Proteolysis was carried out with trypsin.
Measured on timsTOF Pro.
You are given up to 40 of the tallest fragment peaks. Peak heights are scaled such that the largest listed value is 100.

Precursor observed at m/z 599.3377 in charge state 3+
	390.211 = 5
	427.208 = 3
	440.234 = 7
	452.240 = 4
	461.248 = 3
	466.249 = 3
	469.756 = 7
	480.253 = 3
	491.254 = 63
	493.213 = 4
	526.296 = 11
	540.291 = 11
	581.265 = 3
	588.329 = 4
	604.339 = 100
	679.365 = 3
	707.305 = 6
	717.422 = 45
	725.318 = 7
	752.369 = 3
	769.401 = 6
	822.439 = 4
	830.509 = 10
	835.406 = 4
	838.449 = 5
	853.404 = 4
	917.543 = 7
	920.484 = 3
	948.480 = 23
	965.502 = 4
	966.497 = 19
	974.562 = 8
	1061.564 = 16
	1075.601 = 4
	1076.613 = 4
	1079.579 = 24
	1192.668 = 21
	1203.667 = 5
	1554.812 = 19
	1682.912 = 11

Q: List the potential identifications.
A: LKVDHQTGSLIITNTR
Estimated probability: 99%

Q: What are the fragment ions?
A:
390.211 y3
440.234 b8(2+)
480.253 int. KVDH
491.254 y4
540.291 b10(2+)
588.329 b11-NH3(2+)
604.339 y5
717.422 y6
769.401 y14-NH3(2+)
822.439 b7
830.509 y7
917.543 y8
948.480 b9-H2O
966.497 b9
974.562 y9
1061.564 b10-H2O
1075.601 y10
1076.613 y10 M+1
1079.579 b10
1192.668 b11
1203.667 y11
1554.812 y14
1682.912 y15

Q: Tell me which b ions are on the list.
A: b7, b8, b9, b10 and b11.

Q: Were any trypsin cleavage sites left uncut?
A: The missed-cleavage count is 1, with no cut after K2.

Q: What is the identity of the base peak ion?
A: m/z 604.339 = y5; the last 5 residues (ITNTR), charge 1+.

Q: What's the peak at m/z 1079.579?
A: m/z 1079.579, ion b10, the first 10 residues (LKVDHQTGSL), charge 1+.